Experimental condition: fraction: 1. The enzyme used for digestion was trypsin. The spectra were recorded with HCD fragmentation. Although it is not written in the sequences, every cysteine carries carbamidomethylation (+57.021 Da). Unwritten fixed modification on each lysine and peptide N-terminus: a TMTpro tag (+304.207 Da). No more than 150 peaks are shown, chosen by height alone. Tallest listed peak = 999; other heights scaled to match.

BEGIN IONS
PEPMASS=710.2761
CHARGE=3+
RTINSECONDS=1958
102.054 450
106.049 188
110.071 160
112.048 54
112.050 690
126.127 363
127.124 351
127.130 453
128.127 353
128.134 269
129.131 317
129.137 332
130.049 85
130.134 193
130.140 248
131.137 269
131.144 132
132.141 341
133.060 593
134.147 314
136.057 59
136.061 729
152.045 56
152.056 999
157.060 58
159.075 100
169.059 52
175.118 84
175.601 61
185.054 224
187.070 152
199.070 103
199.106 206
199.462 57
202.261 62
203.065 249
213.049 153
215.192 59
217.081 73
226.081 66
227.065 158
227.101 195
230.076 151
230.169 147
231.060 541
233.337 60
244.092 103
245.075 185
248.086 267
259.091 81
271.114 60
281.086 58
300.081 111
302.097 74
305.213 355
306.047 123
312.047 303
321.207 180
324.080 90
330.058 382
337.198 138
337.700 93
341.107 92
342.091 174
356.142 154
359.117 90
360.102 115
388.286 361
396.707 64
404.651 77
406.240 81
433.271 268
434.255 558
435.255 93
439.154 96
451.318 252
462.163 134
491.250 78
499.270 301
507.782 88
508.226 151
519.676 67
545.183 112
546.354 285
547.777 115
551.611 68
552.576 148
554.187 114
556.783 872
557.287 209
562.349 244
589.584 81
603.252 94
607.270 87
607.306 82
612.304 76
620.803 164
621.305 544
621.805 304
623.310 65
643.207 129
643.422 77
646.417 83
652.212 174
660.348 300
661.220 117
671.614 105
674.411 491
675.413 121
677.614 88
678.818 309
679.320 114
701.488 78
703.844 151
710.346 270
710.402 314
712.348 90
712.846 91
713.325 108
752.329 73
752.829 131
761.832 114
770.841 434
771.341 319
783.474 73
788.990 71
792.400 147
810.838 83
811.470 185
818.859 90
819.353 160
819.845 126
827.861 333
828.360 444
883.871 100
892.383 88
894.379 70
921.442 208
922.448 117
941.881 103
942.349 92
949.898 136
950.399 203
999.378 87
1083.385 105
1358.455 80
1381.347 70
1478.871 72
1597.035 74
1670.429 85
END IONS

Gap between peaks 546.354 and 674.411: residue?
A gap of 128.057 fits glutamine (Q), residue mass 128.059.

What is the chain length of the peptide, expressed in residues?
Peptide length = 15 residues.

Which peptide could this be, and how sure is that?
QLQHGEDEDS[+79.9663]DNEDN (99%)

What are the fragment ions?
248.086  y2
433.271  b1
546.354  b2
674.411  b3
811.470  b4
406.240  b4++
499.270  b6++
556.783  b7++
621.305  b8++
678.818  b9++
230.076  y2-H2O
231.060  y2-NH3
359.117  y3-H2O
360.102  y3-NH3
547.777  b7-H2O++
612.304  b8-H2O++
713.325  b10-H3PO4++
770.841  b11-H3PO4++
827.861  b12-H3PO4++
892.383  b13-H3PO4++
949.898  b14-H3PO4++
646.417  a3
783.474  a4
677.614  parent-H3PO4+++
302.097  internal-GED
439.154  internal-HGED
102.054  immonium E
110.071  immonium H
305.213  intact tag
126.127  reporter
127.124  reporter
127.130  reporter
128.127  reporter
128.134  reporter
129.131  reporter
129.137  reporter
130.134  reporter
130.140  reporter
131.137  reporter
131.144  reporter
132.141  reporter
134.147  reporter
557.287  b7++ iso1
621.805  b8++ iso1
675.413  b3 iso1
679.320  b9++ iso1
771.341  b11-H3PO4++ iso1
828.360  b12-H3PO4++ iso1
950.399  b14-H3PO4++ iso1

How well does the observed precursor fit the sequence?
The calculated value is m/z 710.2803, and the resulting error is -5.9 ppm.

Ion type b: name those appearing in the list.
b1, b2, b3, b4, b6, b7, b8 and b9.

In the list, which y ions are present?
y2.